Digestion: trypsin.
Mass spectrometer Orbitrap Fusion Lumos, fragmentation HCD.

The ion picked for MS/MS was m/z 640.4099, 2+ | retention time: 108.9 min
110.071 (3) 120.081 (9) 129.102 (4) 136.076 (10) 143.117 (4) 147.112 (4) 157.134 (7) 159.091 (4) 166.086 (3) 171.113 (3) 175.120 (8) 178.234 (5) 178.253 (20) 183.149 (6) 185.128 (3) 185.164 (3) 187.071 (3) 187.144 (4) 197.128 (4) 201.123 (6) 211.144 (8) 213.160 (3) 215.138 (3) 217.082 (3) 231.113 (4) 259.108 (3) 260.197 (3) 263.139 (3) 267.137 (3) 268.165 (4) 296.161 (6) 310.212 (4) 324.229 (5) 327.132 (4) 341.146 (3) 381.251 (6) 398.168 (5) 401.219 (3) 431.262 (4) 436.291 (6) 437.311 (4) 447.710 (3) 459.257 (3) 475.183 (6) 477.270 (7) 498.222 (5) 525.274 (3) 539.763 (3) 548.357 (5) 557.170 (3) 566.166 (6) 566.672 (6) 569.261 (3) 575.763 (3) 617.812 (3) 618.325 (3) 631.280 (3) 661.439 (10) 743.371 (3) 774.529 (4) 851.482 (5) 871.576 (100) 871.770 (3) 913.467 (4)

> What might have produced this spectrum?
[Gln->pyro-Glu]-QIAIPLLLLFR
Confidence: 0.95
Other possibilities: none close

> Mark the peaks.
{"y7": 871.576, "y5": 661.439, "F immonium": 120.081, "y1": 175.120, "y7²⁺": 436.291, "b3": 296.161, "y4": 548.357, "int. IPL": 324.229, "a2": 197.128, "y6": 774.529, "a3": 268.165, "int. IPLL": 437.311}

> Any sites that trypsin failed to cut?
It has none.